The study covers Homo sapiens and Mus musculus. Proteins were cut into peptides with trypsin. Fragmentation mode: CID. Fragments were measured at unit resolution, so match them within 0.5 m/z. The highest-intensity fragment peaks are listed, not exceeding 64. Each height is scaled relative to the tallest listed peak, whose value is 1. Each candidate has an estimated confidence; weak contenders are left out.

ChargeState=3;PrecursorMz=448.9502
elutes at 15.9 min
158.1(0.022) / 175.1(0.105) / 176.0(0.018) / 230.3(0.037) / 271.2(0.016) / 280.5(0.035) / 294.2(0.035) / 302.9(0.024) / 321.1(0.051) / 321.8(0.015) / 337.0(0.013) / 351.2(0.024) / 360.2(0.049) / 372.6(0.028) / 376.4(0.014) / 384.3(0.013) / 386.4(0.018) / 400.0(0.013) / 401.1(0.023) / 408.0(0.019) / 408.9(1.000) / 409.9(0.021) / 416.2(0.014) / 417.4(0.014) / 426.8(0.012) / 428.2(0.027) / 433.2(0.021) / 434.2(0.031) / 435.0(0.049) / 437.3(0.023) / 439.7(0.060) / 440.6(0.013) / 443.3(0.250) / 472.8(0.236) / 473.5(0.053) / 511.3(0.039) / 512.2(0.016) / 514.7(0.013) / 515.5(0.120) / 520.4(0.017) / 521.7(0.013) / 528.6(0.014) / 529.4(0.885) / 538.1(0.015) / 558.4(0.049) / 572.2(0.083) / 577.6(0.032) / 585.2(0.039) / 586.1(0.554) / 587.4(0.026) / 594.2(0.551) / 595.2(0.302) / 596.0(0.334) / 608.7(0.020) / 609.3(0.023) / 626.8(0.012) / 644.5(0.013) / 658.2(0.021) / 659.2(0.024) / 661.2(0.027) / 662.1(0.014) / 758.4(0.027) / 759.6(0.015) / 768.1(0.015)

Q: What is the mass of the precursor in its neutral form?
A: Neutral mass: 1343.829 Da; formula: (m/z − 1.00728) × 3.

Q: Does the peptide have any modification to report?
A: Reportable modification: yes; a TMT 6/10/11-plex tag on the N-terminus and a TMT 6/10/11-plex tag on K1.

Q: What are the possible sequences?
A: [+229.1629]-K[+229.1629]NDQLLR - firm

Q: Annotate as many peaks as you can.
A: 175.1 y1 +R | 758.4 y6 | 587.4 b1 +[+229.1629]-K[+229.1629] | 408.9 b3^2+ +ND | 472.8 b4^2+ +Q | 586.1 b6^2+ +LL | 158.1 y1-17 | 529.4 y4 or b5^2+ | 443.3 precursor-18^3+ | 759.6 y6 isotope